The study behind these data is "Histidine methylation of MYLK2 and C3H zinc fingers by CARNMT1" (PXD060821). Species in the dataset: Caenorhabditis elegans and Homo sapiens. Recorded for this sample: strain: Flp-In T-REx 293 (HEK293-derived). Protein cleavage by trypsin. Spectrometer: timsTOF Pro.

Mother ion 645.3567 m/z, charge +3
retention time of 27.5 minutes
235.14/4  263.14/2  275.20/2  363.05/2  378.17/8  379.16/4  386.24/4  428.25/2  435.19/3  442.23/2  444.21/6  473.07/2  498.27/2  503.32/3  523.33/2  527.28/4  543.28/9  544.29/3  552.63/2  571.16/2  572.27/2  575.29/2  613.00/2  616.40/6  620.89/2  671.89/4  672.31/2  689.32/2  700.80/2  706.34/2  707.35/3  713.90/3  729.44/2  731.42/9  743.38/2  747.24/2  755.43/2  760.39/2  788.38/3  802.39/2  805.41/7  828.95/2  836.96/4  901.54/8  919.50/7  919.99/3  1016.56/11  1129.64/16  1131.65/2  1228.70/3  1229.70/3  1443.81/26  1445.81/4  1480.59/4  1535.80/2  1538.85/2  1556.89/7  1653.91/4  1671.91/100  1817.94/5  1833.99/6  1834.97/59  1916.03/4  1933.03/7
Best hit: VYDITNVLDGIDLVEKK [near certain]
Modifications: none
Calculated monoisotopic mass: 1933.0408 Da
Error: +3.9 ppm
Explained intensity: 73%
Protein match: Transcription factor E2F6 (E2F6, O75461)
Organism: Homo sapiens
Precursor neutral mass: 1933.048 Da
Stretches of unproven order: G10-I11, V14-K17
Assignments: 235.14: a2, 378.17: b3, 386.24: y3-H2O, 428.25: internal-ITNV, 442.23: internal-NVLD, 444.21: internal-DITN, 503.32: y4, 616.40: y5, 671.89: y12++, 706.34: b6, 731.42: y6, 788.38: b7-NH3, 805.41: b7, 901.54: y8, 1016.56: y9, 1129.64: y10, 1228.70: y11, 1229.70: y11 13C, 1443.81: y13, 1556.89: y14, 1653.91: y15-H2O, 1671.91: y15, 1817.94: y16-NH3, 1834.97: y16